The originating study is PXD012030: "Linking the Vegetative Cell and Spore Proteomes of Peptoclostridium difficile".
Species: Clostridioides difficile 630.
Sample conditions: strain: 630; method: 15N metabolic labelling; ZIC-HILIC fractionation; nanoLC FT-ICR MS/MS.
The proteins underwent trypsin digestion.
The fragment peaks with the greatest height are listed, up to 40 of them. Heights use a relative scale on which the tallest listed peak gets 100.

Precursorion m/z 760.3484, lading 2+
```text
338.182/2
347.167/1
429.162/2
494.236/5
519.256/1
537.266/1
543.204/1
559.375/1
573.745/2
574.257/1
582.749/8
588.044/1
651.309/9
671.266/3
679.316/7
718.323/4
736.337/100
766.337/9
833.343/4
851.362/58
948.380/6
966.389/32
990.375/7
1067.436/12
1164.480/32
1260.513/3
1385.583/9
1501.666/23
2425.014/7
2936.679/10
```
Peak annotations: y3+ +GDR 347.167; y4+ +F 494.236; y6+ +GQ 679.316; y7+ +G 736.337; y8+ +D 851.362; y9+ +D 966.389; y10+ +T 1067.436; y11+ +P 1164.480; y11++ 582.749; y7-H2O+ 718.323; y9-H2O+ 948.380; y11-H2O++ 573.745; y12-H2O+ 1260.513; b3-H2O+ 338.182; b5-NH3+ 537.266; b6-H2O+ 651.309; b7-H2O+ 766.337; internal PTDD 429.162; internal PTDDGG 543.204
Likeliest peptide: QINPTDDGGQFGDR (prob. 0.99)
Calculated mass: 1518.6699 Da | Precursor error: +8.1 ppm | Explained intensity: 81% | Bond coverage: 8 of 13 | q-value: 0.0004 | Protein match: Multifunctional fusion protein (msrAB, Q185V3) | Location: 79-92 | Species: Clostridioides difficile | Precursor neutral mass: 1518.682 Da | Order not shown by the fragments: Q1-N3, G9-Q10, G12-R14